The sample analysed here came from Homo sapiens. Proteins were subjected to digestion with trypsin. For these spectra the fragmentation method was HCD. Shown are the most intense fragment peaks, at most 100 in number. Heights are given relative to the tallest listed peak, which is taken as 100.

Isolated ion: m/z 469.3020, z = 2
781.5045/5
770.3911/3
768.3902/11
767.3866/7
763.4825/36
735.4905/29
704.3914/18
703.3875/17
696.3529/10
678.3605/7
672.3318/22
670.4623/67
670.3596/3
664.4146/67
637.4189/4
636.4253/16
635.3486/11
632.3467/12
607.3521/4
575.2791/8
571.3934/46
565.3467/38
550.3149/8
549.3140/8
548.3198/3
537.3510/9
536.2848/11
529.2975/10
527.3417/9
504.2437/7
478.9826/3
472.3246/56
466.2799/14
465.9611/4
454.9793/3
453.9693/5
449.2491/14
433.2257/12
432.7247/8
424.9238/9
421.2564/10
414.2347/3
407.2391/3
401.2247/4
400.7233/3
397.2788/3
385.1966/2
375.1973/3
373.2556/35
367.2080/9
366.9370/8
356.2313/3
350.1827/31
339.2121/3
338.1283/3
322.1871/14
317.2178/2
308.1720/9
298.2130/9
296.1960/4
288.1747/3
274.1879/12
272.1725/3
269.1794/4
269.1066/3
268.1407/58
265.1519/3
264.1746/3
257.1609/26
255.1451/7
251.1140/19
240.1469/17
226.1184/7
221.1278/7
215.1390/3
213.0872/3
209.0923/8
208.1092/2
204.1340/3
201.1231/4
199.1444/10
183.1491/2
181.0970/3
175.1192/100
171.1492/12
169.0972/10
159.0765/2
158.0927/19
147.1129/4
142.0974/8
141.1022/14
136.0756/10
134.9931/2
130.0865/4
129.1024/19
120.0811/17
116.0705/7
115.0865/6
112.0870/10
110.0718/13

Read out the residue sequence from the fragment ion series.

The neutral mass is 936.589 Da for the 2+ precursor at m/z 469.3020.

y fragments, read from the C-terminus, starting with one water and one proton (19.018):
y1 175.1192: +156.1014 = R
y2 274.1879: +99.0687 = V
y3 373.2556: +99.0677 = V
y4 472.3246: +99.0690 = V
y5 571.3934: +99.0688 = V
y6 670.4623: +99.0689 = V
Beyond the last y ion, up to the whole peptide (MH+): 267.13 = a stretch of undetermined residues

b series | from N-terminus | start H+ (1.007):
b 268.1407: +267.1334 = a stretch of undetermined residues
b 367.2080: +99.0673 = V
b 466.2799: +99.0719 = V
b 565.3467: +99.0668 = V
b 664.4146: +99.0679 = V
b 763.4825: +99.0679 = V
From the last b ion to the whole peptide (MH+, less water): 156.10 = R

Sequence with mass gaps: <gap 267.1334>VVVVVR.

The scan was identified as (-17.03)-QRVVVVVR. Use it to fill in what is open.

267.1334 = (-17.03)-QR (calculated 267.133)
Total: 936.587 Da calculated, 936.589 Da from the precursor.

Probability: 0.99
Peak identities: 112.0870 = R-NH3 immonium, 158.0927 = y1-NH3, 171.1492 = VV-CO internal, 175.1192 = y1, 199.1444 = VV internal, 240.1469 = a2, 251.1140 = b2-NH3, 257.1609 = y2-NH3, 268.1407 = b2, 274.1879 = y2, 298.2130 = VVV internal, 339.2121 = a3, 350.1827 = b3-NH3, 356.2313 = y3-NH3, 367.2080 = b3, 373.2556 = y3, 397.2788 = VVVV internal, 449.2491 = b4-NH3, 466.2799 = b4, 472.3246 = y4, 537.3510 = a5, 548.3198 = b5-NH3, 565.3467 = b5, 571.3934 = y5, 664.4146 = b6, 670.4623 = y6, 735.4905 = a7, 763.4825 = b7